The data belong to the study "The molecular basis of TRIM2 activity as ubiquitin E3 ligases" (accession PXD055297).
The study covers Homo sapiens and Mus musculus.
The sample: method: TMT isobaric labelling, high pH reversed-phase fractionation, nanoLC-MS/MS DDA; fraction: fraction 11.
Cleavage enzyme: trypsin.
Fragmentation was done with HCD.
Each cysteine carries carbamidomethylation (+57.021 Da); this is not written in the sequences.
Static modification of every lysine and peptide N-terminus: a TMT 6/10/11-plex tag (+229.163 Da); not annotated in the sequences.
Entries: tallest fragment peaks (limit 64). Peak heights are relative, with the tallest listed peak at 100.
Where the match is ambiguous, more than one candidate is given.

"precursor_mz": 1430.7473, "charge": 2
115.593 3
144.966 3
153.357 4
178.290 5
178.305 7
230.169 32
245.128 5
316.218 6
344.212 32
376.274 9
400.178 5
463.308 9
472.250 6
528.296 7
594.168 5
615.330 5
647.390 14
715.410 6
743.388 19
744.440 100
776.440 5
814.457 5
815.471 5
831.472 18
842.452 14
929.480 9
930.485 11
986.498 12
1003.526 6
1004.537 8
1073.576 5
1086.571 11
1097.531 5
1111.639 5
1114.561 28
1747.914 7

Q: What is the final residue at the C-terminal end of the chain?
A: Lysine, K.

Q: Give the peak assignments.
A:
* 376.274 = y1
* 463.308 = y2
* 647.390 = y4
* 744.440 = y5
* 831.472 = y6
* 1073.576 = y8
* 344.212 = b1
* 528.296 = b3
* 615.330 = b4
* 743.388 = b5
* 842.452 = b6
* 929.480 = b7
* 986.498 = b8
* 1114.561 = b9
* 814.457 = y6-NH3
* 1097.531 = b9-NH3
* 316.218 = a1
* 1086.571 = a9
* 245.128 = int. PF
* 400.178 = int. PSSQ
* 472.250 = int. QPFV
* 230.169 = whole tag

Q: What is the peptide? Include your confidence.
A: NPSSQVSGQPFVQTTNQSPPSSK - high

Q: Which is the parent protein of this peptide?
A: Poly(A) RNA polymerase, mitochondrial (Mtpap, Q9D0D3, Mus musculus), residues 155 to 177.

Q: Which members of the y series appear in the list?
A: y1, y2, y4, y5, y6 and y8.

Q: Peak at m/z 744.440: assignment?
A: Assignment for m/z 744.440: y5, i.e. the last 5 residues (PPSSK), charge 1+.

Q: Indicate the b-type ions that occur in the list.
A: b1, b3, b4, b5, b6, b7, b8 and b9.